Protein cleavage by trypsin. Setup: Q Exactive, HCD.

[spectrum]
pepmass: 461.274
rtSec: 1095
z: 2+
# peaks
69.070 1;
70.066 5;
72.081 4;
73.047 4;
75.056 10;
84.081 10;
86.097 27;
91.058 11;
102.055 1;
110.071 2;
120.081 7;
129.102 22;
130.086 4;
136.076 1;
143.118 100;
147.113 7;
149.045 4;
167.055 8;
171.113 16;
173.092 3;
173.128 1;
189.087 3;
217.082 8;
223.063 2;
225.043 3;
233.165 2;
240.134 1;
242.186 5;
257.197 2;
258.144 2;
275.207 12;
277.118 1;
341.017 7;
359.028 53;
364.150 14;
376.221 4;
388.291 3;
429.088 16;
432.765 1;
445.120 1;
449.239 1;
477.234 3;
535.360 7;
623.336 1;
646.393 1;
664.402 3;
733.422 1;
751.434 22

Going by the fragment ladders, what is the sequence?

Taking the precursor at m/z 461.274 with its charge of 2+, we get a neutral mass of 920.533 Da.

The y-ion series, read from the C-terminus, with a start of 19.018 (water plus a proton):
y1 147.113: +128.095 = K
y2 275.207: +128.094 = K
y3 388.291: +113.084 = L/I
y4 535.360: +147.069 = F
y5 664.402: +129.042 = E
y6 751.434: +87.032 = S
Going from the last y ion to the whole peptide (MH+): 170.11 = possibly A + V, or G + L/I

b series, read from the N-terminus, starting from a proton (1.007):
b2 171.113: +170.106 = possibly A + V, or G + L/I
b3 258.144: +87.031 = S

So far the sequence reads [gap 170.106]SEFLKK, with masses in place of the unread parts. L is written for L/I.

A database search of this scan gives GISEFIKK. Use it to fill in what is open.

Gap 170.106 -> GI (170.106)
Peptide mass: 920.533 Da (calculated).

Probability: 0.99
Ions assigned: imm K-NH3 = 84.081 | imm L/I = 86.097 | imm E = 102.055 | imm F = 120.081 | y1-H2O = 129.102 | y1-NH3 = 130.086 | a2 = 143.118 | y1 = 147.113 | b2 = 171.113 | internal-SE-CO = 189.087 | internal-SE = 217.082 | b3-H2O = 240.134 | internal-IK = 242.186 | y2-H2O = 257.197 | b3 = 258.144 | y2 = 275.207 | internal-EF = 277.118 | internal-SEF = 364.150 | y6++ = 376.221 | y3 = 388.291 | y7++ = 432.765 | internal-ISEF = 477.234 | y4 = 535.360 | y5-H2O = 646.393 | y5 = 664.402 | y6-H2O = 733.422 | y6 = 751.434